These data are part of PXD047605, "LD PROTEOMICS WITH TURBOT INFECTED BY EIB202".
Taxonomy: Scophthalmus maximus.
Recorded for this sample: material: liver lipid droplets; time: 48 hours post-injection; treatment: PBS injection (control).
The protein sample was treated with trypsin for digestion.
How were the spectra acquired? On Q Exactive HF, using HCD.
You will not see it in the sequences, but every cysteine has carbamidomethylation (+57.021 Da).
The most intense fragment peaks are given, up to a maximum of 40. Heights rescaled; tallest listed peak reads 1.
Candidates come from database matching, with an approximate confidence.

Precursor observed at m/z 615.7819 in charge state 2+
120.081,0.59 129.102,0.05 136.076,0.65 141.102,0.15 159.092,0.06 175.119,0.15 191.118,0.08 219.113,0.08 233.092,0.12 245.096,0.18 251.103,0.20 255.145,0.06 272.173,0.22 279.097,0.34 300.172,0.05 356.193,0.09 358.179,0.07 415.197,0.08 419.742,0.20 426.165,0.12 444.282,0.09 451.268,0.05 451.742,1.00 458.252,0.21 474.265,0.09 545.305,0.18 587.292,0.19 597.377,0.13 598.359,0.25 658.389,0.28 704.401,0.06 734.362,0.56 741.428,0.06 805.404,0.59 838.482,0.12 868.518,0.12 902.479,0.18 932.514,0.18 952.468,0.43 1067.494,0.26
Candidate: YDFAFEWPR (prob. 0.99)
Error: -1.1 ppm
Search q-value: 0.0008
Observed mass: 1229.549 Da
Peak annotations:
mz,ion
120.081,F immonium
136.076,Y immonium
159.092,W immonium
175.119,y(1)
191.118,internal FA-CO
219.113,internal FA
251.103,a(2)
255.145,y(2)-NH3
272.173,y(2)
279.097,b(2)
426.165,b(3)
458.252,y(3)
587.292,y(4)
734.362,y(5)
805.404,y(6)
952.468,y(7)
1067.494,y(8)